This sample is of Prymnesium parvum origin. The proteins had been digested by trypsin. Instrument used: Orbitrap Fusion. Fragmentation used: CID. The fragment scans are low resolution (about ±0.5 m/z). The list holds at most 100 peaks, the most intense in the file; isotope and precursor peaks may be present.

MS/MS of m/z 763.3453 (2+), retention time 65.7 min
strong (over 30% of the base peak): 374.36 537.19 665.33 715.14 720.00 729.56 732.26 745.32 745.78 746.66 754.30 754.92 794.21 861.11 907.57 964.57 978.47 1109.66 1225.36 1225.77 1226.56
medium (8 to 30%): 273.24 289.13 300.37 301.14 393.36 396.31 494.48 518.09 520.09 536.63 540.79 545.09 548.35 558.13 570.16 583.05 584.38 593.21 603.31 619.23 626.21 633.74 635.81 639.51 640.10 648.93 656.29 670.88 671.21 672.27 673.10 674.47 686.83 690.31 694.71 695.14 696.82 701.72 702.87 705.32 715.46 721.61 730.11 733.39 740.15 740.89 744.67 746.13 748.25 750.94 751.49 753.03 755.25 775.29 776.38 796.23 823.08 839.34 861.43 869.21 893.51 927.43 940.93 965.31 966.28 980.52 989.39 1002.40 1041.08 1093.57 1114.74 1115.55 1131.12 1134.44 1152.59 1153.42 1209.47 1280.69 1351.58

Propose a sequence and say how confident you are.
1. GQAC[Carbamidomethyl]MALEQYGAAR | 0.99

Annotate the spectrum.
y4+ = 374.36, a5+ or y5-NH3+ = 520.09, y5+ = 537.19, b5+ = 548.35, b6+ = 619.23, y6+ = 665.33, y12++ = 670.88, b7+ = 732.26, b7+ isotope = 733.39, p-H2O++ = 754.30, y7+ = 794.21, b8+ = 861.11, y8+ = 907.57, y9+ = 978.47, b9+ = 989.39, y10+ = 1109.66, b10-H2O+ = 1134.44, b10+ = 1152.59, b11+ = 1209.47, b12+ = 1280.69, b13+ = 1351.58

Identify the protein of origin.
Peptidylprolyl isomerase (AB1Y20_012929, A0AB34IMU3), residues 305 to 318.

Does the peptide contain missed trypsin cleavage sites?
None were missed.